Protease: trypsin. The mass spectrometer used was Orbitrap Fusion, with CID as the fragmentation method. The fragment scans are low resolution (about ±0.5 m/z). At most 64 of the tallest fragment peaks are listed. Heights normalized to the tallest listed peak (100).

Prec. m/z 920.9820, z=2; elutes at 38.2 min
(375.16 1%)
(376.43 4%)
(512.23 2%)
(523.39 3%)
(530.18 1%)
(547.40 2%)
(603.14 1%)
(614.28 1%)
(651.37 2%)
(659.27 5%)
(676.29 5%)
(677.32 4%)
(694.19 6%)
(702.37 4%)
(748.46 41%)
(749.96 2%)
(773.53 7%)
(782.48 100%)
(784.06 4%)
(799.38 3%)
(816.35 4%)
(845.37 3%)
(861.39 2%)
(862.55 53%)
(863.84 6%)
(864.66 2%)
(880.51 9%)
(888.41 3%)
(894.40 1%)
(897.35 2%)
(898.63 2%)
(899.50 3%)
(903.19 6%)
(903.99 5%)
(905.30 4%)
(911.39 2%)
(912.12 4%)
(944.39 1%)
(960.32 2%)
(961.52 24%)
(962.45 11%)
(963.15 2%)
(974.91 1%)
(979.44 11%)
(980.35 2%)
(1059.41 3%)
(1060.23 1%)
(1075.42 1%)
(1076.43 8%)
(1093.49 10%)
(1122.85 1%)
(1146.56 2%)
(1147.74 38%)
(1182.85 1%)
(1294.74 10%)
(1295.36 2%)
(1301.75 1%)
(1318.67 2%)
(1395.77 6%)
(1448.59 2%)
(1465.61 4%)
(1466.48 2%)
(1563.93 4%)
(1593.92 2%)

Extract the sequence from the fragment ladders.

Precursor m/z 920.9820 at 2+ works out to 1839.949 Da neutral mass.

y ladder as read from the C-terminus, with water plus a proton (19.018) as the base:
y1 376.43: +357.41 = K(+229.16)
y2 523.39: +146.96 = F
y3 651.37: +127.98 = Q
y4 748.46: +97.09 = P
y5 862.55: +114.09 = N
y6 961.52: +98.97 = V
y7 1147.74: +186.22 = W
y8 1294.74: +147.00 = F
y9 1395.77: +101.03 = T
y11 1563.93: +168.16 = a gap that fits A + P (order open)
From the final y ion to the full peptide (MH+): 277.03 = a gap that fits N + Y (order open)

b ions read from the N-terminal end; the starting point is a proton (1.007):
b 694.19: +693.18 = a gap, not read here
b 880.51: +186.32 = W
b 979.44: +98.93 = V
b 1093.49: +114.05 = N
b 1318.67: +225.18 = a gap that fits P + Q (order open)
b 1465.61: +146.94 = F
MH+ less water exceeds the last b ion by 357.34, corresponding to K(+229.16)

Result: [277.03 Da][168.16 Da]TFWVNPQFK(+229.16), incomplete where a mass is shown.

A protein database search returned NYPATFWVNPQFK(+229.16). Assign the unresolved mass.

277.03 Da is NY, whose residues add up to 277.106.
168.16 Da is PA, whose residues add up to 168.090.
Peptide mass: 1839.951 Da (calculated).

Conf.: 99%
Fragment matches:
376.43,y1
523.39,y2
651.37,y3
676.29,b6-H2O
694.19,b6
748.46,y4
773.53,y11-H2O(2+)
782.48,y11(2+)
845.37,y5-NH3
862.55,y5
880.51,b7
912.12,prec-H2O(2+)
961.52,y6
979.44,b8
980.35,b8 isotope
1076.43,b9-NH3
1093.49,b9
1147.74,y7
1294.74,y8
1318.67,b11
1395.77,y9
1448.59,b12-NH3
1465.61,b12
1466.48,b12 isotope
1563.93,y11